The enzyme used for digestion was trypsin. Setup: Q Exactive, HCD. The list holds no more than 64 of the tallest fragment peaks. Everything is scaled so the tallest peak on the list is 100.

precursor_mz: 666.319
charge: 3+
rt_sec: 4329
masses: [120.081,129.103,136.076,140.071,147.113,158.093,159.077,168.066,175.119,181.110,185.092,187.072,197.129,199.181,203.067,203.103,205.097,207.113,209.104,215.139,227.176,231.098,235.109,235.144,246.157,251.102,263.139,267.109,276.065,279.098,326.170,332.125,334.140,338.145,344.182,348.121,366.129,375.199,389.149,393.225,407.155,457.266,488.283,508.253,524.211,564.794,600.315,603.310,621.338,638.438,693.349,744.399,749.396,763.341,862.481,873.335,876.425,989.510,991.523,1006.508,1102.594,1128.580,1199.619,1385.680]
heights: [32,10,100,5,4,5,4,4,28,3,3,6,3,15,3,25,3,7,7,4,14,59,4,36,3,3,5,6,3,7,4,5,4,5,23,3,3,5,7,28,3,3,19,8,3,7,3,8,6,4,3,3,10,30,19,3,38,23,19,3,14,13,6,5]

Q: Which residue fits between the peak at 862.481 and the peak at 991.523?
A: Spacing 129.042 -> glutamate (E), residue mass 129.043.

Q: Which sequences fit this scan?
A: VYDSFGEAHELQIDFAR
Confidence in the match: confident, 99%

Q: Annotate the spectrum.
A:
120.08  imm(F)
136.08  imm(Y)
158.09  y1-NH3+
159.08  int GE-CO
175.12  y1+
181.11  int AH-CO
187.07  int GE
203.07  int DS
205.10  int FG
207.11  int SF-CO
209.10  int AH
235.11  int SF
235.14  a2+
246.16  y2+
251.10  int YD-CO
263.14  b2+
267.11  int HE
279.10  int YD
334.14  int FGE
338.15  int EAH
348.12  int YDS-H2O
366.13  int YDS
375.20  y6++
393.23  y3+
407.16  int DSFG
508.25  y4+
564.79  y9++
600.32  y10++
621.34  y5+
693.35  y12++
749.40  y6+
862.48  y7+
991.52  y8+
1128.58  y9+
1199.62  y10+
1385.68  y12+

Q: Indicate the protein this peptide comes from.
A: Flagellar hook protein FlgE (flgE, F7IUZ4), residues 207 to 223.

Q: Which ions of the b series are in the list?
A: b2.

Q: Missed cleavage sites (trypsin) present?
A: No.